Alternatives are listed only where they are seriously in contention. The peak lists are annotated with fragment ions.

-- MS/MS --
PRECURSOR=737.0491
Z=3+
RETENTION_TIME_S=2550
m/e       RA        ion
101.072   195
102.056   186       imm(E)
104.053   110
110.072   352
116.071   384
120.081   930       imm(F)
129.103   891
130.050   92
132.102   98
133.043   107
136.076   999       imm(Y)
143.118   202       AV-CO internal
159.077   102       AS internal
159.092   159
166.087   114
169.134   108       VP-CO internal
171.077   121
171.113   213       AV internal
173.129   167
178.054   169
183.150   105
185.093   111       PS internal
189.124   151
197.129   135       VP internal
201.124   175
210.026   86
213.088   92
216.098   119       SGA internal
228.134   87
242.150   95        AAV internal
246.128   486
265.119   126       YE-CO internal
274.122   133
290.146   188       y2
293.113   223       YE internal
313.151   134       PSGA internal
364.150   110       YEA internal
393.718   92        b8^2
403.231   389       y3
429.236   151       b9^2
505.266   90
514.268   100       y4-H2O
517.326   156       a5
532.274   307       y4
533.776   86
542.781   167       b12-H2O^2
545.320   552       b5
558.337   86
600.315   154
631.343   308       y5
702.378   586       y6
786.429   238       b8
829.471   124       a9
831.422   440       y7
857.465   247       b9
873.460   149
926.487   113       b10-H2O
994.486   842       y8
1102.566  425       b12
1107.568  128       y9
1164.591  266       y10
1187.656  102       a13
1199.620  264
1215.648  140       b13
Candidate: FRAAVPSGASTGIYEAVELRD - very strong, 99%
Mods: none | Calculated monoisotopic mass: 2208.1175 Da | Observed mass: 2208.125 Da | Order taken from the database: F1-V5, P6-G8, S10-T11, R20-D21

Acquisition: Sampled organism(s): Macrostomum lignano. The sample: strain: DV1; material: tail tissue; extract: deglycosylated. Peptides were produced with Lys-N as the protease. Fragmentation was carried out by HCD, with Q Exactive as the instrument.